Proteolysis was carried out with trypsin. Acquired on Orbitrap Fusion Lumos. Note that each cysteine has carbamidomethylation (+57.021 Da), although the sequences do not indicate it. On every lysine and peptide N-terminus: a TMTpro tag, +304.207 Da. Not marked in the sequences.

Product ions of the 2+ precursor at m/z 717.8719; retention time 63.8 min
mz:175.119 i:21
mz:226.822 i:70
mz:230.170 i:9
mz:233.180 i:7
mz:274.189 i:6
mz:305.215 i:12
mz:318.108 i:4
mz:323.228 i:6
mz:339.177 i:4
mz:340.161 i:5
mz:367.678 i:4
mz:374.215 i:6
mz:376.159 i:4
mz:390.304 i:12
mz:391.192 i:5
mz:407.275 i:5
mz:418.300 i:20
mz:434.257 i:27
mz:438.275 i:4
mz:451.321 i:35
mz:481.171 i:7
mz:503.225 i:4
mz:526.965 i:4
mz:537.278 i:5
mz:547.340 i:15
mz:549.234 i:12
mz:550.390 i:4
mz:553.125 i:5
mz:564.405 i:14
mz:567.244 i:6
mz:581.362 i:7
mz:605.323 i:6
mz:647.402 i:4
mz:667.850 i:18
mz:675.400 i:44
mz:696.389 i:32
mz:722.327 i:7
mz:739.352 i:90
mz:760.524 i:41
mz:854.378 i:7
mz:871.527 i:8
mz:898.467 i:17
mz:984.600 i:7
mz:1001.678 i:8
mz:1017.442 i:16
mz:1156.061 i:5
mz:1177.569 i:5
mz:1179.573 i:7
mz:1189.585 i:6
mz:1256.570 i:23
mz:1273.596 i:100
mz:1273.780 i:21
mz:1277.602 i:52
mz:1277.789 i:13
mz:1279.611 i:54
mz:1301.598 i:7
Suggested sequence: IYDW[+15.9949]YQAR (confidence 90%)
PTMs: oxidation on W4 | Elemental formula: C61[13C]7H96N14[15N]2O18 | Theoretical neutral mass: 1433.7264 Da | Precursor error: +2.0 ppm | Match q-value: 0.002 | Observed mass: 1433.729 Da
Fragment assignments: y1 175.119 | whole tag 305.215 | y3 374.215 | a1 390.304 | b1 418.300 | int YDW[+15.9949] 481.171 | y4 537.278 | b2 581.362 | b3 696.389 | y5-NH3 722.327 | y5 739.352 | y6 854.378 | b4 898.467 | y7 1017.442 | b6 1189.585